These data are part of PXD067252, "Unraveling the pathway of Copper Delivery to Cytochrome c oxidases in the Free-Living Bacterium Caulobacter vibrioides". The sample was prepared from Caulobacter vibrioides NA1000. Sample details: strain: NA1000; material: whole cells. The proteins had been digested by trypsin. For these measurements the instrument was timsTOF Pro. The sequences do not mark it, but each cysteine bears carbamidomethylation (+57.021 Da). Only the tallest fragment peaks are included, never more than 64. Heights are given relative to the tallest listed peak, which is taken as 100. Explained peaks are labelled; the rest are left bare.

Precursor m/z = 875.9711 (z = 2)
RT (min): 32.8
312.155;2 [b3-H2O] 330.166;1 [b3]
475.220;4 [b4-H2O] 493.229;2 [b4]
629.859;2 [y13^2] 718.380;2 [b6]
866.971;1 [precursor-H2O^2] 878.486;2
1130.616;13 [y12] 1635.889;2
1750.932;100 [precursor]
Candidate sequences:
#1 DLTYKPGVGLVSSTGTR (strong, 90%)
Mods: none; Elemental formula: C76H127N21O26; Calculated monoisotopic mass: 1749.9261 Da; Precursor mass error: +0.9 ppm; Bond coverage: 4 of 16; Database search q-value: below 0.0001; Taxon: Caulobacter vibrioides; Observed mass: 1749.928 Da